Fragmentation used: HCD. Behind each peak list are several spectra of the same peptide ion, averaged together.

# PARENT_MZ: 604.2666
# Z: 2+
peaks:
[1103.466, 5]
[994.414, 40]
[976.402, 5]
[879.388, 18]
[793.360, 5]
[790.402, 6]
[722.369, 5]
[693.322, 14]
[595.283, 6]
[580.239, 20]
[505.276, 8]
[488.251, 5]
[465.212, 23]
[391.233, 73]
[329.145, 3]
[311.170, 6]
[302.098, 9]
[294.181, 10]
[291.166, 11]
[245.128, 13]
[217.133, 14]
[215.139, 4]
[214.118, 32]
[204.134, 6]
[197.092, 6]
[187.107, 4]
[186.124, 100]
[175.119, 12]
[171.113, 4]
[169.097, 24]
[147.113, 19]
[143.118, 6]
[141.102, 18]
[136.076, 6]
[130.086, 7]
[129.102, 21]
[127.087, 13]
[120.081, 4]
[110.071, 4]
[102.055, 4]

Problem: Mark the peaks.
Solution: 102.055 = imm E, 129.102 = y1-H2O, 130.086 = y1-NH3, 147.113 = y1, 186.124 = a2, 187.107 = y2-NH3, 197.092 = b2-NH3, 204.134 = y2, 214.118 = b2, 291.166 = y3, 302.098 = int DGE, 329.145 = b3, 465.212 = y4, 580.239 = y5, 693.322 = y6, 879.388 = y8, 976.402 = y9-H2O, 994.414 = y9

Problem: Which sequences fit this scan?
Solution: NVDGEIDC(+71.04)SGK
Estimated probability: 99%

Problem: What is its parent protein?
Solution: Probable phosphatase YcdX (ycdX, P75914), residues 78 to 88.

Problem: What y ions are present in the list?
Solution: y1, y2, y3, y4, y5, y6, y8 and y9.

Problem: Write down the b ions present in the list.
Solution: b2 and b3.

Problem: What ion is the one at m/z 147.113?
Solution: That peak, m/z 147.113, is y1: the last residue (K), charge 1+.